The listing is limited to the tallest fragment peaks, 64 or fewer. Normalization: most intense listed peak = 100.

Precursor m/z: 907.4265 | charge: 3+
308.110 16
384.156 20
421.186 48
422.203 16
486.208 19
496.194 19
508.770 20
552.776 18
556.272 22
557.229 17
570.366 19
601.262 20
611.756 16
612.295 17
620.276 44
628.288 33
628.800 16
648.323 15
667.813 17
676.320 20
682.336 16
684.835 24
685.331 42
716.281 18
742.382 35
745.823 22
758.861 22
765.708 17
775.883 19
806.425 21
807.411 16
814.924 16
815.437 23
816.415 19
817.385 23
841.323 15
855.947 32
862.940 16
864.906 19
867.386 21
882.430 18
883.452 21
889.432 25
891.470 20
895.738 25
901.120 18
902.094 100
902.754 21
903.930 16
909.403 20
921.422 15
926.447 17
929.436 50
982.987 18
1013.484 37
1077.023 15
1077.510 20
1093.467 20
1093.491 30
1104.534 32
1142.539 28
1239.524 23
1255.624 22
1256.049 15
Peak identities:
- b2, 308.110
- b3, 421.186
- y10-NH3^2, 611.756
- y10^2, 620.276
- b10^2, 628.288
- y5, 648.323
- y11-H2O^2, 667.813
- b11-NH3^2, 676.320
- b11^2, 684.835
- b13^2, 814.924
- b14-H2O^2, 862.940
- b15^2, 929.436
- y18^2, 1077.023
- y10, 1239.524
Interpretation: FC[Carbamidomethyl]LFQSETKNLLFNDNTEC[Carbamidomethyl]LAR, probability 90%
Chemical formula: C118H182N32O38S2
Calculated mass: 2719.2734 Da
Backbone bonds with an ion: 9 of 21
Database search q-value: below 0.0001
Taxon: Homo sapiens
Measured neutral mass: 2719.258 Da
Order not shown by the fragments: F1-C2, Q5-N10, N14-D15, N16-T17, E18-R22

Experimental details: The biological source of the sample is Homo sapiens. The sample: material: esophagogastric junction tissue. The digest was prepared with trypsin. Source instrument: autoflex.